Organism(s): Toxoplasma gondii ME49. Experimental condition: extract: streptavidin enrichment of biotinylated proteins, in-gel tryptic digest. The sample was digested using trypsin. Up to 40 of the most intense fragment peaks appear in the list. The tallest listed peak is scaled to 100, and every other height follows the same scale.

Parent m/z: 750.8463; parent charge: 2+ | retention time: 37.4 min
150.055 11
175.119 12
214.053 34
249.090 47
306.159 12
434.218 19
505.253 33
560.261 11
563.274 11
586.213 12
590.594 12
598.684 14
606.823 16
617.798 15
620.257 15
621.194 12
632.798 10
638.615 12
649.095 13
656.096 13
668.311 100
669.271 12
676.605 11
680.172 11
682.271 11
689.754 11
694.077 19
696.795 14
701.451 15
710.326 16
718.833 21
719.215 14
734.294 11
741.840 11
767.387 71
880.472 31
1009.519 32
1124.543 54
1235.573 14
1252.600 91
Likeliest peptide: TM(ox)QDEIVYAQMR - firm, 99%
Molecular formula: C62H101N17O22S2
Backbone bonds with an ion: 9 of 11
Protein match: non-specific serine/threonine protein kinase (TGME49_253440, S8FAN7)
Stretches of unproven order: T1-M2, V7-Y8
Ions assigned: y1 (175.119), y2 (306.159), y3 (434.218), y4 (505.253), y6 (767.387), y7 (880.472), y8 (1009.519), y9 (1124.543), y10 (1252.600), b2 (249.090), y10-NH3 (1235.573), y10-H2O++ (617.798), parent-H2O++ (741.840)